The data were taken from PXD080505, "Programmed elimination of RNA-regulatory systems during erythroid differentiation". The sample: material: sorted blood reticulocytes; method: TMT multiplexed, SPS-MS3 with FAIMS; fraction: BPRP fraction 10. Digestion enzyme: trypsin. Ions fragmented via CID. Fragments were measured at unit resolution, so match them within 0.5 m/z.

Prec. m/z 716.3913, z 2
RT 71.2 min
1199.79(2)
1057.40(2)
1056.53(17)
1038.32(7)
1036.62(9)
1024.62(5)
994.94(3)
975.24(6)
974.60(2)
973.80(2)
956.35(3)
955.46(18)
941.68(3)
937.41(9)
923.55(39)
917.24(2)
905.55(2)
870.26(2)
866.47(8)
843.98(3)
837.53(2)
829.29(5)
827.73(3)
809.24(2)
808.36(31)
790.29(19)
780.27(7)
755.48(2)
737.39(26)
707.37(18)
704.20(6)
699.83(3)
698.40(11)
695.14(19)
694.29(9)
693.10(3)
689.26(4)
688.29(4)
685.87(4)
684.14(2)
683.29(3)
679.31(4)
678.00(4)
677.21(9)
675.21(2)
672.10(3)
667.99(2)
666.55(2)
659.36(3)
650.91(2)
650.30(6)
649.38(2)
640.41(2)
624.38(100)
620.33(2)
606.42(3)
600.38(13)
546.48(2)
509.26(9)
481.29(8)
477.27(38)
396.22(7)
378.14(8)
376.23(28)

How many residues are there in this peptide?
Number of residues: 10.

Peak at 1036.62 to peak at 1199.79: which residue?
They sit 163.17 apart, and that matches tyrosine (Y) (residue mass 163.06).

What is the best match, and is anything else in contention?
1. MTYIGEIFTK[+229.1629] (confident)

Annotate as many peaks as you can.
y1 376.23, b3-H2O 378.14, b3 396.22, y2 477.27, a4 481.29, b4 509.26, y8^2 600.38, y3-H2O 606.42, y3 624.38, b6-H2O 677.21, precursor-H2O^2 707.37, y4 737.39, b7-H2O 790.29, b7 808.36, b7+i 809.24, y5 866.47, y6-H2O 905.55, y6 923.55, b8-H2O 937.41, b8 955.46, b8+i 956.35, y7 1036.62, b9 1056.53, b9+i 1057.40, y8 1199.79

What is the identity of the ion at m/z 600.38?
Peak m/z 600.38 -> y8^2: the last 8 residues (YIGEIFTK), charge 2+.

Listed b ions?
b3, b4, b7, b8 and b9.